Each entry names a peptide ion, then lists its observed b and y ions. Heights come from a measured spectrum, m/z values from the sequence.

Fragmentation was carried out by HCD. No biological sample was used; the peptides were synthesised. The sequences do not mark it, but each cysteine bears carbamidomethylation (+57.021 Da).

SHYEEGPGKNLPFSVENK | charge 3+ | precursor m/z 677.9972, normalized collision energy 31
147.1128 (81) = y1; 225.0982 (999) = b2; 261.1557 (234) = y2; 352.1377 (4) = b6++; 388.1616 (239) = b3;
390.1983 (114) = y3; 400.6641 (4) = b7++; 410.7136 (141) = y7++; 429.1748 (3) = b8++; 467.2556 (14) = y8++;
489.2667 (51) = y4; 493.2223 (38) = b9++; 517.2042 (106) = b4; 550.2438 (182) = b10++; 576.2988 (129) = y5;
588.3246 (18) = y10++; 606.7858 (128) = b11++; 646.2467 (107) = b5; 655.3122 (14) = b12++; 665.3617 (28) = y12++;
693.8724 (67) = y13++; 703.2682 (120) = b6; 723.3672 (78) = y6; 728.8464 (17) = b13++; 758.3937 (37) = y14++;
772.3624 (20) = b14++; 800.3210 (11) = b7; 820.4199 (574) = y7; 821.8966 (8) = b15++; 822.9150 (42) = y15++;
857.3424 (95) = b8; 886.4179 (11) = b16++; 904.4467 (130) = y16++; 933.5040 (69) = y8; 943.4394 (8) = b17++;
985.4374 (46) = b9; 1047.5470 (67) = y9; 1099.4803 (14) = b10; 1175.6418 (6) = y10; 1212.5643 (27) = b11;
1232.6633 (9) = y11; 1329.7162 (8) = y12; 1386.7375 (4) = y13

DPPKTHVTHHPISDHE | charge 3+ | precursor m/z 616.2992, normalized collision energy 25
148.0604 (249) = y1; 213.0870 (196) = b2; 285.1194 (297) = y2; 349.1612 (174) = y6++; 417.6907 (277) = y7++;
575.7913 (529) = b10++; 697.3151 (999) = y6; 724.3757 (167) = b13++; 781.8892 (323) = b14++; 817.9053 (815) = y14++

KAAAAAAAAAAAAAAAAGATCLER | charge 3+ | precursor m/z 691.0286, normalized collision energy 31
175.1190 (226) = y1; 200.1394 (68) = b2; 304.1616 (40) = y2; 384.7218 (113) = b10++; 413.2507 (61) = b5;
420.2403 (426) = b11++; 455.7589 (753) = b12++; 484.2878 (105) = b6; 491.2774 (994) = b13++; 526.7960 (574) = b14++;
555.3250 (136) = b7; 562.3146 (315) = b15++; 577.2762 (193) = y4; 597.8331 (105) = b16++; 626.3621 (155) = b8;
678.3239 (224) = y5; 697.3810 (141) = b19++; 697.3992 (141) = b9; 749.3610 (208) = y6; 768.4363 (188) = b10;
806.3825 (999) = y7; 839.4734 (200) = b11; 877.4196 (568) = y8; 910.5105 (197) = b12; 948.4567 (364) = y9;
981.5476 (152) = b13; 1019.4938 (233) = y10; 1090.5310 (154) = y11

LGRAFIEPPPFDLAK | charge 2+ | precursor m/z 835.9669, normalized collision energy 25
147.1128 (140) = y1; 218.1499 (178) = y2; 327.2139 (39) = b3; 331.2340 (227) = y3; 442.7475 (65) = y8++;
442.7531 (65) = b8++; 446.2609 (61) = y4; 491.2794 (61) = b9++; 658.4035 (95) = b6; 670.8535 (138) = b12++;
690.3821 (23) = y6; 727.3956 (69) = b13++; 762.9141 (133) = b14++; 787.4349 (999) = y7; 787.4461 (999) = b7;
884.4876 (767) = y8; 884.4988 (767) = b8; 1013.5302 (36) = y9; 1225.6729 (32) = b11; 1340.6997 (182) = b12;
1344.7198 (23) = y12; 1453.7838 (37) = b13; 1524.8209 (32) = b14

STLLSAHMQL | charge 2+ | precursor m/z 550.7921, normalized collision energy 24
132.1019 (359) = y1; 189.0870 (403) = b2; 260.1605 (62) = y2; 302.1711 (322) = b3; 391.2010 (67) = y3;
415.2551 (165) = b4; 456.7522 (235) = y8++; 507.2761 (41) = y9++; 599.2970 (156) = y5; 686.3290 (999) = y6;
710.3832 (34) = b7; 799.4131 (912) = y7; 912.4971 (719) = y8

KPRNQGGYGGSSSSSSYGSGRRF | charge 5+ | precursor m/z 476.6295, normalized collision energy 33
166.0863 (236) = y1; 311.6746 (18) = y5++; 322.1874 (27) = y2; 340.1854 (110) = y6++; 341.1932 (18) = b6++;
369.7039 (86) = b7++; 421.7170 (252) = y7++; 426.2058 (24) = b13+++; 451.2356 (115) = b8++; 465.2330 (528) = y8++;
479.7463 (236) = b9++; 508.2570 (435) = b10++; 508.7491 (999) = y9++; 551.7731 (266) = b11++; 552.2651 (907) = y10++;
595.2891 (76) = b12++; 595.7811 (651) = y11++; 638.8051 (32) = b13++; 639.2971 (180) = y12++; 682.8131 (30) = y13++;
738.4006 (56) = b7

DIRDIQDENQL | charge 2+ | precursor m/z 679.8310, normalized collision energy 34
132.1019 (91) = y1; 229.1183 (91) = b2; 260.1605 (99) = y2; 307.1689 (13) = b5++; 371.1981 (50) = b6++;
374.2034 (47) = y3; 385.2194 (247) = b3; 428.7116 (84) = b7++; 493.2329 (23) = b8++; 500.2463 (424) = b4;
550.2543 (20) = b9++; 613.3304 (497) = b5; 614.2836 (128) = b10++; 741.3890 (999) = b6; 856.4159 (948) = b7;
985.4585 (628) = b8; 1099.5015 (428) = b9; 1130.5437 (26) = y9; 1227.5601 (60) = b10

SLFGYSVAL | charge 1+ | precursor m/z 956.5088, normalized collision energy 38
132.1019 (70) = y1; 201.1234 (999) = b2; 203.1390 (292) = y2; 348.1918 (346) = b3; 405.2133 (350) = b4;
568.2766 (45) = b5; 655.3086 (18) = b6

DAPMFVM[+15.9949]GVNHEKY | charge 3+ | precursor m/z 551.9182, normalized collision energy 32
182.0812 (999) = y1; 187.0713 (339) = b2; 284.1241 (91) = b3; 288.6425 (38) = y4++; 310.1761 (886) = y2;
345.6639 (38) = y5++; 395.1981 (35) = y6++; 423.7089 (44) = y7++; 439.2187 (89) = y3; 497.2266 (221) = y8++;
546.7607 (218) = y9++; 576.2776 (110) = y4; 620.2950 (530) = y10++; 685.8152 (276) = y11++; 690.3206 (231) = y5;
734.3416 (221) = y12++; 789.3890 (42) = y6; 846.4105 (192) = y7; 993.4459 (186) = y8; 1092.5143 (72) = y9;
1239.5826 (69) = y10

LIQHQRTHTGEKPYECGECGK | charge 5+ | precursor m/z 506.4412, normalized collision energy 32
147.1128 (175) = y1; 204.1343 (283) = y2; 227.1754 (179) = b2; 355.6335 (220) = y6++; 364.1649 (690) = y3;
507.7832 (336) = b8++; 550.2290 (999) = y5; 551.2328 (303) = y14+++; 679.6353 (299) = y17+++; 707.2923 (344) = y12++;
710.2596 (540) = y6; 725.3216 (660) = y18+++; 757.8162 (396) = y13++; 1099.4183 (392) = y9

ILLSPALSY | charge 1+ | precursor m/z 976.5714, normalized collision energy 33
182.0812 (97) = y1; 227.1754 (999) = b2; 269.1132 (314) = y2; 340.2595 (291) = b3; 382.1973 (200) = y3;
427.2915 (202) = b4; 453.2344 (34) = y4; 524.3442 (31) = b5; 550.2871 (712) = y5; 595.3813 (218) = b6;
637.3192 (93) = y6; 708.4655 (32) = b7; 750.4033 (4) = y7; 795.4974 (9) = b8

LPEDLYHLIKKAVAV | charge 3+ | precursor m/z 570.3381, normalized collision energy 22
118.0863 (49) = y1; 189.1234 (48) = y2; 211.1441 (145) = b2; 288.1918 (15) = y3; 340.1867 (36) = b3;
421.2971 (73) = y8++; 434.7136 (72) = b7++; 455.2137 (28) = b4; 491.2556 (90) = b8++; 547.7977 (32) = b9++;
568.2977 (29) = b5; 615.4188 (54) = y6; 627.9003 (75) = y11++; 685.4138 (138) = y12++; 728.5029 (45) = y7;
749.9351 (668) = y13++; 760.9454 (85) = b13++; 796.4639 (65) = b14++; 798.4614 (999) = y14++; 841.5870 (32) = y8;
868.4199 (35) = b7